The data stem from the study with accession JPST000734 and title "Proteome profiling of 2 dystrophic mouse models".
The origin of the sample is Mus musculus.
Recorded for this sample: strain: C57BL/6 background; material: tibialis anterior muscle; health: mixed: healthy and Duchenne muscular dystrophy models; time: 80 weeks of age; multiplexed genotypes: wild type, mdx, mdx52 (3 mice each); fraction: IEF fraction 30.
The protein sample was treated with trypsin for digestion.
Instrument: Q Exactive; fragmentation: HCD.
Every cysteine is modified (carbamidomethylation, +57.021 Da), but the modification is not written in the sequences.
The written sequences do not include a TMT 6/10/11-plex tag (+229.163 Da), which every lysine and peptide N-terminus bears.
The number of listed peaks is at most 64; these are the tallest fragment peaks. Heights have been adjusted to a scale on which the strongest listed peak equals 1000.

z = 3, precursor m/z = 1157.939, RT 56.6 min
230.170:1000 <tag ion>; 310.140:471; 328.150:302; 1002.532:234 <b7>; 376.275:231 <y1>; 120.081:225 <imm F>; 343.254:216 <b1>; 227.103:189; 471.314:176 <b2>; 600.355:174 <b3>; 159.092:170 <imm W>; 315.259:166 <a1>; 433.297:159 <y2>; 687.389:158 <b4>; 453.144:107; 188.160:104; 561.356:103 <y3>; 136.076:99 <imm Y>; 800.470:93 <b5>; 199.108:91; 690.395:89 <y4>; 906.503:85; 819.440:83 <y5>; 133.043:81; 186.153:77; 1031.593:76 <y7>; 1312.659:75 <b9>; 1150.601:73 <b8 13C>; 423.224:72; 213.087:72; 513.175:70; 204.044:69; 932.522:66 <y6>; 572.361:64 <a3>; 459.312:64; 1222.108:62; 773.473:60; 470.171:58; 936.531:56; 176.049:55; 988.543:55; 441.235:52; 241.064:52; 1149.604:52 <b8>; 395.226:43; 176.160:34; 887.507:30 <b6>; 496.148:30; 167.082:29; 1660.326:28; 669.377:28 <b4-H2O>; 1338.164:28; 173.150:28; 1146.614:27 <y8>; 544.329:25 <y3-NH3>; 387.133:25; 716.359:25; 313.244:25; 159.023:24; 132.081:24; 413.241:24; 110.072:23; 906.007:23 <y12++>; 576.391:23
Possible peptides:
  LQESISDFYWYYSGKDVIEEQGK: 0.99
Modified residues: only the fixed ones
Theoretical neutral mass: 3470.7854 Da
Share of listed intensity explained: 59%
Bonds covered: 18 of 22
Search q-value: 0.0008
From protein: Ryanodine receptor 1 (Ryr1, E9PZQ0)
Protein positions: 3929-3951
Species: Mus musculus
Order not shown by the fragments: W10-Y11, Y12-K15